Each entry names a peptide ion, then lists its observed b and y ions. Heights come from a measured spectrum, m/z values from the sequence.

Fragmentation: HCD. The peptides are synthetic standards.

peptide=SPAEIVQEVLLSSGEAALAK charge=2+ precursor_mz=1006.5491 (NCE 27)
147.113	6	y1
185.092	9	b2
218.150	17	y2
256.129	17	b3
331.234	17	y3
385.172	81	b4
402.271	13	y4
473.308	14	y5
498.256	88	b5
597.324	53	b6
602.351	5	y6
659.372	21	y7
725.383	23	b7
746.404	34	y8
833.436	100	y9
854.425	37	b8
946.520	63	y10
953.494	40	b9
963.033	2	y19++
1059.604	68	y11
1066.578	31	b10
1158.673	43	y12
1179.662	17	b11
1266.694	4	b12
1287.715	41	y13
1415.774	52	y14
1514.842	48	y15
1627.927	13	y16
1681.864	2	b17
1756.969	3	y17
1794.948	1	b18
1828.006	2	y18

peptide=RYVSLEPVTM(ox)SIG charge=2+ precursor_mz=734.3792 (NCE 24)
189.123	8	y2
276.155	7	y3
320.172	3	b2
419.240	10	b3
423.191	5	y4
472.764	3	b8++
506.272	1	b4
523.287	9	b9++
524.238	14	y5
596.805	12	b10++
619.356	17	b5
640.321	37	b11++
696.863	10	b12++
720.360	39	y7
748.399	100	b6
845.452	1	b7
849.402	4	y8
944.520	54	b8
1045.568	18	b9
1049.518	2	y10
1192.603	12	b10
1279.635	12	b11

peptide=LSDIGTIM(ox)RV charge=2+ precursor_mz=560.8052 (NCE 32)
201.123	39	b2
274.187	4	y2
316.150	55	b3
403.234	2	y7++
421.223	7	y3
429.234	2	b4
486.256	1	b5
534.307	10	y4
635.354	17	y5
692.376	100	y6
805.460	21	y7
920.487	29	y8
1007.519	25	y9

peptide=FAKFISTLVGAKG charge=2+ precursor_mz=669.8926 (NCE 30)
204.134	29	y2
219.113	14	b2
332.193	36	y4
347.208	29	b3
431.261	14	y5
494.276	57	b4
544.345	7	y6
560.840	93	y11++
596.358	21	y12++
607.360	21	b5
645.393	7	y7
732.425	57	y8
845.509	71	y9
992.578	100	y10
1007.592	7	b9
1120.672	14	y11
1135.651	7	b11

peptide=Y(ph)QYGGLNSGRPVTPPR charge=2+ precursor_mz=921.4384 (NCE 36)
175.119	41	y1
272.172	5	y2
369.224	100	y3
372.096	38	b2
440.262	6	y8++
470.272	25	y4
483.778	15	y9++
540.799	28	y10++
597.341	8	y11++
625.852	21	y12++
654.363	39	y13++
666.393	87	y6
735.894	56	y14++
799.924	8	y15++
1176.483	26	b10